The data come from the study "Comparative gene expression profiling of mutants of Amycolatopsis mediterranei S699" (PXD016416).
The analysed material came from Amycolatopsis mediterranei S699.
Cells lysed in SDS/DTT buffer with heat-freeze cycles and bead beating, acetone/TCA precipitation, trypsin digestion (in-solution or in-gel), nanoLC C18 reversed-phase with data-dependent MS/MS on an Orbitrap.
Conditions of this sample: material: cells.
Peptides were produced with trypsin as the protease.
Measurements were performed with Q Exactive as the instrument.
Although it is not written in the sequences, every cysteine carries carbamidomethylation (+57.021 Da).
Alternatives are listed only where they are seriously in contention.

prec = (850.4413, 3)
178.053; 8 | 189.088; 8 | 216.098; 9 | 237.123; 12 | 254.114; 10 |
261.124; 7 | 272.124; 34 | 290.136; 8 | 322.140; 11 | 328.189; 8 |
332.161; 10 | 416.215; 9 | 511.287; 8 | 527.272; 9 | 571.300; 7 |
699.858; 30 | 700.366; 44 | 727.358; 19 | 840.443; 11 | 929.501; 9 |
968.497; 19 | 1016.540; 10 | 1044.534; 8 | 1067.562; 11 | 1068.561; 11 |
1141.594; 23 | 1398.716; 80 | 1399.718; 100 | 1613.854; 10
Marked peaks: y_4+ = 527.272, y_6+ +AE = 727.358, y_7+ +L = 840.443, y_8+ +Q = 968.497, y_9+ +V = 1067.562, y_12+ +PYA = 1398.716, y_12++ = 699.858, b_2+ +TS = 189.088, b_3+ +T = 290.136, b_3-H2O+ = 272.124, int. TN = 216.098, int. PY = 261.124, int. TYG = 322.140, int. PYA = 332.161, int. TNVT = 416.215, y_12++ iso1 = 700.366, y_9+ iso1 = 1068.561, y_12+ iso1 = 1399.718
Ranked matches: {"TSTYGLTNVTLPYAVQLAEHGWK": 0.90}
Modified residues: none; Chemical formula: C117H177N29O35; Calculated mass: 2548.2962 Da; Precursor mass error: +2.3 ppm; Matched intensity: 79%; Cleavages seen: 8 of 22; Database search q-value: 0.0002; Protein: Alanine dehydrogenase (RAM_40805, A0A9R0P5D0); Residues: 308-330; Observed mass: 2548.302 Da; Order taken from the database: T1-S2, Y4-L11, P12-A14, A18-E19, H20-K23